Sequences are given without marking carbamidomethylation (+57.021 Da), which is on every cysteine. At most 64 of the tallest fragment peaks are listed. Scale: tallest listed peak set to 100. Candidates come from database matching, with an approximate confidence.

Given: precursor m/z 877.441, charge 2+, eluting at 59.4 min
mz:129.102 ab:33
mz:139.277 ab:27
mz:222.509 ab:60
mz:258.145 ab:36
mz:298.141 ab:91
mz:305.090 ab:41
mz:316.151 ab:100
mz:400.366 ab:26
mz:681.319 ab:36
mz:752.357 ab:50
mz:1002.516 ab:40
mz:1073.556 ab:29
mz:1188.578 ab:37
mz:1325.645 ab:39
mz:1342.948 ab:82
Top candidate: (+27.99)-TSVLHDALNSINNAEK (35%)
Measured neutral mass: 1752.867 Da
Peak annotations: 129.102 y1-18; 258.145 y2-18; 298.141 b3-18; 316.151 b3; 681.319 b6; 752.357 b7; 1002.516 y9; 1073.556 y10; 1188.578 y11; 1325.645 y12

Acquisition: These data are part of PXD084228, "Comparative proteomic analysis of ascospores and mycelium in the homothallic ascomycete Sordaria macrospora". Species of origin: Sordaria macrospora. The sample: genotype: wild type; medium: SWG medium. Proteolysis was carried out with trypsin. Instrument: Q Exactive HF, HCD.